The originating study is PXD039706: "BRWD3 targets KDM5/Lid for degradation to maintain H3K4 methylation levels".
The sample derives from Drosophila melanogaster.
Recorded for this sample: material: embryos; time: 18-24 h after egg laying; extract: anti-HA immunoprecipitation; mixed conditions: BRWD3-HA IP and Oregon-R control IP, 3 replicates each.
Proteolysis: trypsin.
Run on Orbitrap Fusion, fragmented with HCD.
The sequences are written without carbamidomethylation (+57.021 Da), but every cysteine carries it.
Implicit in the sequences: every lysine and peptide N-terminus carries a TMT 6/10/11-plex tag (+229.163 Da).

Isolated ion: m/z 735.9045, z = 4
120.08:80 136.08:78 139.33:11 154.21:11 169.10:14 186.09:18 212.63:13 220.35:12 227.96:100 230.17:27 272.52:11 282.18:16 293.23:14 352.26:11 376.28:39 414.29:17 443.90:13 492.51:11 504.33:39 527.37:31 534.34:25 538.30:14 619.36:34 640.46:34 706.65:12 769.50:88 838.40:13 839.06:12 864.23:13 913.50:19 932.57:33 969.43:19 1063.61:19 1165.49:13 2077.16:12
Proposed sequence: LAIIEYMPALAGQLGQEFFDQK
Estimated confidence: 0.90
Mods: only the fixed ones
Formula: C131[13C]8H216N28[15N]2O37S
Calculated monoisotopic mass: 2939.5872 Da
Error: +0.6 ppm
Intensity explained: 65%
Cleavages seen: 10 of 21
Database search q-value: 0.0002
Protein match: Serine/threonine-protein phosphatase PP2A 65 kDa regulatory subunit (Pp2A-29B, P36179)
Annotation:
y1 +K 376.28
y2 +Q 504.33
y3 +D 619.36
y5 +FF 913.50
b2 +LA 414.29
b3 +I 527.37
b4 +I 640.46
b5 +E 769.50
b6 +Y 932.57
b7 +M 1063.61
internal PA 169.10
internal GQ 186.09
internal PAL 282.18
internal PALAGQ 538.30
Imm-F 120.08
Imm-Y 136.08
cleaved tag 230.17